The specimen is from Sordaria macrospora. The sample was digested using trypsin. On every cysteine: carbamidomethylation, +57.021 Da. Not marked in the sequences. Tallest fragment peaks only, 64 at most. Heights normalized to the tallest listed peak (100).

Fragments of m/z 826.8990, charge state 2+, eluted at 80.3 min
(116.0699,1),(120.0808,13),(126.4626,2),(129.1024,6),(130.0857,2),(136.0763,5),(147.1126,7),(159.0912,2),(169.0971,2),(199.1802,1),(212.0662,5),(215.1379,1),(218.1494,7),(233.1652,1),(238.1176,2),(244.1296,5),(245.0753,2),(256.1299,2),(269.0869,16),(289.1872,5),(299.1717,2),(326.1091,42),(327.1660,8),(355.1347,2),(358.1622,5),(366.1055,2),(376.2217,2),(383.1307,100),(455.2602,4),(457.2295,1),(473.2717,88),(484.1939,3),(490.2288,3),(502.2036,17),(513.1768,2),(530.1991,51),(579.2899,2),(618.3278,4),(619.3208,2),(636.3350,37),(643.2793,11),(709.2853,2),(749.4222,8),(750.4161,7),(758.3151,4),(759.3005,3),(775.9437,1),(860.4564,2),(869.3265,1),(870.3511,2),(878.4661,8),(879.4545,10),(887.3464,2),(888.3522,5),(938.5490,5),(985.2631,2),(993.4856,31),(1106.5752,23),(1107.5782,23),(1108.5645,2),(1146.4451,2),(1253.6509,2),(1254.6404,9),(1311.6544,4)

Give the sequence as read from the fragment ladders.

Precursor (2+) at m/z 826.8990: neutral mass 1651.783 Da.

With water plus a proton (19.018) as the starting point, the y ladder from the C-terminus reads:
y1 147.1126: +128.0948 = K
y2 218.1494: +71.0368 = A
y3 289.1872: +71.0378 = A
y4 376.2217: +87.0345 = S
y5 473.2717: +97.0500 = P
y6 636.3350: +163.0633 = Y
y7 749.4222: +113.0872 = L/I
y8 878.4661: +129.0439 = E
y9 993.4856: +115.0195 = D
y10 1106.5752: +113.0896 = L/I
y11 1253.6509: +147.0757 = F
Difference between MH+ and the last y ion: 399.14 = an unassigned stretch

So far the sequence reads {399.14}FLDELYPSAAK, with masses in place of the unread parts. Read L as L or I.

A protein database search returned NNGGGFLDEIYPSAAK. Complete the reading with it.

399.14 = NNGGG (calculated 399.150)
Its calculated mass is 1651.784 Da, and the precursor gives 1651.783.

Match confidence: confident
Annotation:
m/z 120.08: Imm-F
m/z 129.10: y1-18
m/z 130.09: y1-17
m/z 136.08: Imm-Y
m/z 147.11: y1
m/z 212.07: b2-17
m/z 218.15: y2
m/z 238.12: internal PSA-18
m/z 245.08: internal DE
m/z 256.13: internal PSA
m/z 269.09: b3-17
m/z 289.19: y3
m/z 326.11: b4-17
m/z 327.17: internal PSAA
m/z 358.16: internal LDE
m/z 376.22: y4
m/z 383.13: b5-17
m/z 455.26: y5-18
m/z 473.27: y5
m/z 530.20: b6-17
m/z 618.33: y6-18
m/z 619.32: y6-17
m/z 636.34: y6
m/z 643.28: b7-17
m/z 749.42: y7
m/z 758.32: b8-17
m/z 860.46: y8-18
m/z 878.47: y8
m/z 887.35: b9-17
m/z 993.49: y9
m/z 1106.58: y10
m/z 1107.58: y10 isotope
m/z 1253.65: y11